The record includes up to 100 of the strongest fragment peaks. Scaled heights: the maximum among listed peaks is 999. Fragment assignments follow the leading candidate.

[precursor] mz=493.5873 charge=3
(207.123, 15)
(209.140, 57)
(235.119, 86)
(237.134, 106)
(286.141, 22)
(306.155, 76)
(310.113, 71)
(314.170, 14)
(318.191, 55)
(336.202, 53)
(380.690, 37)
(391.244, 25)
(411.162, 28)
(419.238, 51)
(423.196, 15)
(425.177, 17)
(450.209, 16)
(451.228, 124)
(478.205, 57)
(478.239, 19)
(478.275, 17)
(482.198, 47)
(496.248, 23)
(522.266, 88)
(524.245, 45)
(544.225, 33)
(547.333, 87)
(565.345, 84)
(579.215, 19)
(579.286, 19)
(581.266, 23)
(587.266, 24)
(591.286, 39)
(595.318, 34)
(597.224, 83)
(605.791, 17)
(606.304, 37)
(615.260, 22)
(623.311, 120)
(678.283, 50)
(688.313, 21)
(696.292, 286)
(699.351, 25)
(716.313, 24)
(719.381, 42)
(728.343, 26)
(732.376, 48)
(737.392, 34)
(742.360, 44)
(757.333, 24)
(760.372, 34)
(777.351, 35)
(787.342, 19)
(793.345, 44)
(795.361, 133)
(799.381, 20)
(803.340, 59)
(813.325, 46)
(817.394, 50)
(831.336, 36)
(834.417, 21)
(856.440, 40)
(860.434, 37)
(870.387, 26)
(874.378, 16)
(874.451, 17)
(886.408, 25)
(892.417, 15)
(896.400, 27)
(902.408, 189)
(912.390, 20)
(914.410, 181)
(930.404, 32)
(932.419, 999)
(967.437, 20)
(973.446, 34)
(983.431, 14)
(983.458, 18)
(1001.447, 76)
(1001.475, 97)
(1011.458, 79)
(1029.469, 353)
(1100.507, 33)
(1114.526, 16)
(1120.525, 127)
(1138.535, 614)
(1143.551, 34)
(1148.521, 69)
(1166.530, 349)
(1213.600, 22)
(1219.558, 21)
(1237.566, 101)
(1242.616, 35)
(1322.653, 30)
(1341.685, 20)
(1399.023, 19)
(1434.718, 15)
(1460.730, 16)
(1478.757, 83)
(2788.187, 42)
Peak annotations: none
Leading candidate: no reliable match

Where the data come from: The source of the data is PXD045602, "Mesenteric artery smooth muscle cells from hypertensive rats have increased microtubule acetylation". The sample is from Rattus norvegicus. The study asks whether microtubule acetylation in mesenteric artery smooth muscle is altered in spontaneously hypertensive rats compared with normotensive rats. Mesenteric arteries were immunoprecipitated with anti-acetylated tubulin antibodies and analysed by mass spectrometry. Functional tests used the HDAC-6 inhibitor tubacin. Sample details: material: mesenteric artery; extract: anti-acetylated tubulin immunoprecipitation, trypsin and Glu-C digest. The peptides come from proteins digested with trypsin. Spectrometer: timsTOF Pro. Multiply charged fragments may be listed at their singly charged m/z, since the data were charge-deconvoluted.